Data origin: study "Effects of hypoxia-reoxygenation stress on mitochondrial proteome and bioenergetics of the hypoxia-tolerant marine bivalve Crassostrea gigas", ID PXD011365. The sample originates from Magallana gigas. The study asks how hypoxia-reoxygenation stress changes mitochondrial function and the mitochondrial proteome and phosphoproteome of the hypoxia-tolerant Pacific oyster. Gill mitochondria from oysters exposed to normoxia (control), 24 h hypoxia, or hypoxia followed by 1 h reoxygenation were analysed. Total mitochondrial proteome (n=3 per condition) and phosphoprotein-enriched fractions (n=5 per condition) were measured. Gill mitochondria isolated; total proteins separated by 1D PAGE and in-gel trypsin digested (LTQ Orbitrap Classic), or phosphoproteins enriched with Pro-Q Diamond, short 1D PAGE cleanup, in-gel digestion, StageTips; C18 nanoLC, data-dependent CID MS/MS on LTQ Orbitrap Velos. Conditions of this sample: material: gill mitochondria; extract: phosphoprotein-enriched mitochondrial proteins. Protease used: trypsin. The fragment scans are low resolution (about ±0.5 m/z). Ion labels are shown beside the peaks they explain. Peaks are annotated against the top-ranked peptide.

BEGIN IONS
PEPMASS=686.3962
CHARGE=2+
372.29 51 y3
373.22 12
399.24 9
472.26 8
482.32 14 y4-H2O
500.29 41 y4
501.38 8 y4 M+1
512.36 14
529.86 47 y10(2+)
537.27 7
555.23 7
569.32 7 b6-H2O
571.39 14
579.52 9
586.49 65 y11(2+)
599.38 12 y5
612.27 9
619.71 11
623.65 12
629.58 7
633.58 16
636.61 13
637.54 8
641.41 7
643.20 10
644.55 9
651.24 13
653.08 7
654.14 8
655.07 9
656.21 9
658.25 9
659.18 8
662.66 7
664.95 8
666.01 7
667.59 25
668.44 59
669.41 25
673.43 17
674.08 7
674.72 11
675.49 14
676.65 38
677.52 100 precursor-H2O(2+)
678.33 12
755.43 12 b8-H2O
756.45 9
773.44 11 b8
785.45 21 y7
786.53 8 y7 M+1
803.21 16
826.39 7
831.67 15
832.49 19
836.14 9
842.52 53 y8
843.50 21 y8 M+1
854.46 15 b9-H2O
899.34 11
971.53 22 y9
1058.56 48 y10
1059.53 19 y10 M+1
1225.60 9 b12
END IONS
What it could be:
1. SLISEGVSVKPQK 99%
Formula: C60H106N16O20 | Calculated mass: 1370.7769 Da | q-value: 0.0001 | Observed mass: 1370.778 Da